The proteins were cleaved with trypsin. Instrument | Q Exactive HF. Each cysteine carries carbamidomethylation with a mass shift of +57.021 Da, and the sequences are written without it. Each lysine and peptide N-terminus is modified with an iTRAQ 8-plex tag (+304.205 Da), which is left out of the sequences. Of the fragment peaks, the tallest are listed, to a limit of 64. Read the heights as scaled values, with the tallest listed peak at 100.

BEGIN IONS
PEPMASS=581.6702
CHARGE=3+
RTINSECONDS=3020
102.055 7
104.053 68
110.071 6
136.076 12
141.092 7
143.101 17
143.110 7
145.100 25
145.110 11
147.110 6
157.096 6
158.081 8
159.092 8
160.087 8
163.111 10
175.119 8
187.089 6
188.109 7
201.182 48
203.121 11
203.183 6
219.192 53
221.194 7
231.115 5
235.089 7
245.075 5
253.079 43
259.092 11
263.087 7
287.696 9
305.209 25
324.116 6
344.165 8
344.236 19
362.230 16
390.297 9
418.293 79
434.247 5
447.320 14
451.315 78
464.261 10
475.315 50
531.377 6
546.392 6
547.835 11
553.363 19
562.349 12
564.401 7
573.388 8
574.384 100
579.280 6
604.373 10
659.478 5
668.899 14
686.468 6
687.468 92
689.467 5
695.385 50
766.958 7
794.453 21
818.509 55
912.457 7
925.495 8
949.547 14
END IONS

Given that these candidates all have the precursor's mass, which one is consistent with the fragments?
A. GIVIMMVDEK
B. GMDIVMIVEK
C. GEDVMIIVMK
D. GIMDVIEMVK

Choose A, GIVIMMVDEK. The counts of b and y ions that match are 10 for A, 2 for B, 2 for C and 3 for D.

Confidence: 0.99
Peak assignments: 102.055 = imm(E) | 104.053 = imm(M) | 203.121 = internal MV-CO | 231.115 = internal MV | 245.075 = internal DE | 263.087 = internal MM | 305.209 = cleaved tag | 362.230 = b1 | 447.320 = a2 | 451.315 = y1 | 475.315 = b2 | 546.392 = a3 | 562.349 = y2-H2O | 574.384 = b3 | 687.468 = b4 | 695.385 = y3 | 794.453 = y4 | 818.509 = b5 | 925.495 = y5 | 949.547 = b6